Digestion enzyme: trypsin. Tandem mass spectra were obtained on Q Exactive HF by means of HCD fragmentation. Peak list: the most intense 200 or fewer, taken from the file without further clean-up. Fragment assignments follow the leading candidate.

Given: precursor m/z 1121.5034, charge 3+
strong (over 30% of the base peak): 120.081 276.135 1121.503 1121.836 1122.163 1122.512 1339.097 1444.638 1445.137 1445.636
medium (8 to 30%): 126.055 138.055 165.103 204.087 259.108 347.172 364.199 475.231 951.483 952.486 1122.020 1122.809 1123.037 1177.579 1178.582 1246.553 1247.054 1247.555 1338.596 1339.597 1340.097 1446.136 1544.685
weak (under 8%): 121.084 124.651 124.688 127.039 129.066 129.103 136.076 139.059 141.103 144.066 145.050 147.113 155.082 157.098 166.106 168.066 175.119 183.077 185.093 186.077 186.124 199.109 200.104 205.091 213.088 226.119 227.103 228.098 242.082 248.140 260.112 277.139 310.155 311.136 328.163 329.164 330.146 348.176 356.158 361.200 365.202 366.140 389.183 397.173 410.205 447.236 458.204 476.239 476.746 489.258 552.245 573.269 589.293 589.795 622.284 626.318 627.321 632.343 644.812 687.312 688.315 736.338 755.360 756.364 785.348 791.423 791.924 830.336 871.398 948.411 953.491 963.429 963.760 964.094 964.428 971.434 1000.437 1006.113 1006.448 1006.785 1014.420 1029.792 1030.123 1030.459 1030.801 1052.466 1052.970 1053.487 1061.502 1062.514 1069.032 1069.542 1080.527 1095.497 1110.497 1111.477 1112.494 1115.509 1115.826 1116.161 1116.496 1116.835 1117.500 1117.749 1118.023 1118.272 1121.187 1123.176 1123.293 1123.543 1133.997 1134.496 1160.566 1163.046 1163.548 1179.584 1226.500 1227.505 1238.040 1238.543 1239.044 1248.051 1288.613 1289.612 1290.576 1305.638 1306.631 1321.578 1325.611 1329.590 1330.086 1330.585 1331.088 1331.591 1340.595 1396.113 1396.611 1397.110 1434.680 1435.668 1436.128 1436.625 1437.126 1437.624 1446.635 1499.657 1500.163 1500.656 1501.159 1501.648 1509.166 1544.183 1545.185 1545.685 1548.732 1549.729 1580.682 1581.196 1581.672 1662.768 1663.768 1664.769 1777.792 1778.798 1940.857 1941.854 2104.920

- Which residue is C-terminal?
  R, that is, arginine.

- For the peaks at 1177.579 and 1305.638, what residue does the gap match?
  For a gap of 128.059, the match is glutamine (Q), with residue mass 128.059.

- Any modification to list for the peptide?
  The answer is no.

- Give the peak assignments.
  175.119: y1 +R | 361.200: y2 +W | 489.258: y3 +Q | 626.318: y4 +H | 755.360: y5 +E | 951.483: y7 +PV | 1080.527: y8 +E | 1177.579: y9 +P | 589.293: y9(2+) | 1305.638: y10 +Q | 1434.680: y11 +E | 1548.732: y12 +N | 1662.768: y13 +N | 1777.792: y14 +D | 1940.857: y15 +Y | 1052.466: y16(2+) +Y | 1133.997: y17(2+) +Y | 1246.553: y19(2+) +PQ | 1338.596: y21(2+) +PS | 1396.113: y22(2+) +D | 1444.638: y23(2+) +P | 1006.113: y24(3+) +Q | 1544.183: y25(2+) +A | 1029.792: y25(3+) | 276.135: b2 +FQ | 347.172: b3 +A | 475.231: b4 +Q | 687.312: b6 +PD | 871.398: b8 +PS | 1062.514: y8-H2O | 1288.613: y10-NH3 | 644.812: y10-NH3(2+) | 1238.040: y19-NH3(2+) | 1329.590: y21-H2O(2+) | 1330.086: y21-NH3(2+) | 1436.128: y23-NH3(2+) | 1499.657: y24-H2O(2+) | 259.108: b2-NH3 | 330.146: b3-NH3 | 458.204: b4-NH3 | 248.140: a2 | 447.236: a4 | 1115.826: precursor-NH3(3+) | 1121.503: precursor(3+) | 157.098: internal PS-CO | 185.093: internal PS | 199.109: internal PE-CO | 200.104: internal QA | 213.088: internal PD | 226.119: internal QP | 227.103: internal PE | 328.163: internal QAQ | 389.183: internal PQY | 397.173: internal PDPS | 410.205: internal PSPQ | 552.245: internal PQYY | 573.269: internal PSPQY | 622.284: internal PDPSPQ | 736.338: internal PSPQYY | 830.336: internal PQYYYD | 120.081: imm(F) | 136.076: imm(Y) | 121.084: imm(F)+i | 260.112: b2-NH3+i | 277.139: b2+i | 348.176: b3+i | 476.239: b4+i | 589.795: y9(2+)+i | 627.321: y4+i | 688.315: b6+i | 756.364: y5+i | 952.486: y7+i | 953.491: y7+2i | 1006.448: y24(3+)+i | 1006.785: y24(3+)+2i | 1030.123: y25(3+)+i | 1030.459: y25(3+)+2i | 1030.801: y25(3+)+3i | 1052.970: y16(2+)+i | 1116.161: precursor-NH3(3+)+i | 1116.496: precursor-NH3(3+)+2i | 1116.835: precursor-NH3(3+)+3i | 1121.836: precursor(3+)+i | 1122.163: precursor(3+)+2i | 1134.496: y17(2+)+i | 1178.582: y9+i | 1179.584: y9+2i | 1238.543: y19-NH3(2+)+i | 1239.044: y19-NH3(2+)+2i | 1247.054: y19(2+)+i | 1247.555: y19(2+)+2i | 1248.051: y19(2+)+3i | 1289.612: y10-NH3+i | 1306.631: y10+i | 1330.585: y21-NH3(2+)+i | 1331.088: y21-NH3(2+)+2i | 1331.591: y21-NH3(2+)+3i | 1339.097: y21(2+)+i | 1339.597: y21(2+)+2i | 1340.097: y21(2+)+3i | 1396.611: y22(2+)+i | 1397.110: y22(2+)+2i | 1436.625: y23-NH3(2+)+i | 1437.126: y23-NH3(2+)+2i | 1437.624: y23-NH3(2+)+3i | 1445.137: y23(2+)+i | 1445.636: y23(2+)+2i | 1446.136: y23(2+)+3i | 1500.163: y24-H2O(2+)+i | 1500.656: y24-H2O(2+)+2i | 1501.159: y24-H2O(2+)+3i | 1544.685: y25(2+)+i | 1545.185: y25(2+)+2i | 1545.685: y25(2+)+3i | 1549.729: y12+i | 1663.768: y13+i | 1664.769: y13+2i | 1778.798: y14+i | 1941.854: y15+i

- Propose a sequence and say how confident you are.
  FQAQPDPSPQYYYDNNEQPEPVEHQWR
Estimated probability: 0.99
Competing matches: none